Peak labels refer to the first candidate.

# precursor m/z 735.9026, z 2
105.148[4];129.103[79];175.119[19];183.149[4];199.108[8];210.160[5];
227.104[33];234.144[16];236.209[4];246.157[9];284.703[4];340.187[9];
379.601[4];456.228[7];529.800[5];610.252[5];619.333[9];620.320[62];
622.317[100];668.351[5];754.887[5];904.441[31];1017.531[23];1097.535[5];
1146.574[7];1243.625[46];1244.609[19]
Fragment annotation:
mz,ion
234.144,y2
904.441,y9
1017.531,y10
1146.574,y11
1243.625,y12
622.317,y12^2
129.103,y1-H2O
210.160,b2-H2O
199.108,PE-CO internal
227.104,PE internal
340.187,PEI internal
Sequence: KVPEIGNNGTQVSK
Reliability: probable
Modifications: none; Theoretical neutral mass: 1469.7838 Da; Mass error: +4.6 ppm; Bonds covered: 5 of 13; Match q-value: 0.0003; From protein: Proliferation marker protein Ki-67 (Mki67, E9PVX6); Position in protein: 2815-2828; Taxon: Mus musculus; Measured neutral mass: 1469.791 Da

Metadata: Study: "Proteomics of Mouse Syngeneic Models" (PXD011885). The analysed material came from Mus musculus. The sample: strain: LLCsr; tumor type: lung cancer; extract: membrane-enriched fraction. For digestion, trypsin was used. Fragmentation: HCD; instrument: Q Exactive.